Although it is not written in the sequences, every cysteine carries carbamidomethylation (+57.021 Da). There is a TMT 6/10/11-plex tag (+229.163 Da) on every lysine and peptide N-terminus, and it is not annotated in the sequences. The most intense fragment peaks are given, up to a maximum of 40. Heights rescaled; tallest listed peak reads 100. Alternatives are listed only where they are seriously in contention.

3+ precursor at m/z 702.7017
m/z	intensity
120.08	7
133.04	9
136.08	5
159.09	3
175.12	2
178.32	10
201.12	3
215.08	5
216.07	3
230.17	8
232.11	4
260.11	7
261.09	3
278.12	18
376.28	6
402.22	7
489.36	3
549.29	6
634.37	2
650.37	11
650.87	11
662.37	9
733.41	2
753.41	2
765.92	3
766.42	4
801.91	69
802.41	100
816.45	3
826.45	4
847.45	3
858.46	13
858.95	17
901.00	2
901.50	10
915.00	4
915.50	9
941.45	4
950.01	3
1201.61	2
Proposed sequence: GDFIPGLRVDGMDILCV (high, 99%)
Formula: C90[13C]4H153N22[15N]O27S2; Calculated monoisotopic mass: 2105.0852 Da; Mass error: -0.9 ppm; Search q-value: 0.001; Protein: Pyruvate dehydrogenase E1 component subunit alpha, somatic form, mitochondrial (PDHA1, P08559); Location: 246-262; Organism: Homo sapiens; Measured neutral mass: 2105.083 Da; Peptide ends: one end was not made by the enzyme
Fragment matches:
m/z 802.41: b13^2 M+1
m/z 801.91: b13^2
m/z 278.12: y2
m/z 858.95: b14^2 M+1
m/z 858.46: b14^2
m/z 650.87: b10^2 M+1
m/z 650.37: b10^2
m/z 662.37: b4
m/z 133.04: Imm-C(cam)
m/z 915.50: b15^2 M+1
m/z 230.17: cleaved tag
m/z 260.11: y2-H2O
m/z 402.22: b2
m/z 120.08: Imm-F
m/z 549.29: b3
m/z 915.00: b15^2
m/z 816.45: b6
m/z 634.37: a4

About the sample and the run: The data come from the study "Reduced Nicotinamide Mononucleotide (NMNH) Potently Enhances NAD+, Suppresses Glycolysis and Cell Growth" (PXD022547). The biological material was derived from Homo sapiens. The sample: material: cultured cells. Digestion was done with trypsin. Instrument used: Orbitrap Fusion Lumos. Fragmentation used: HCD.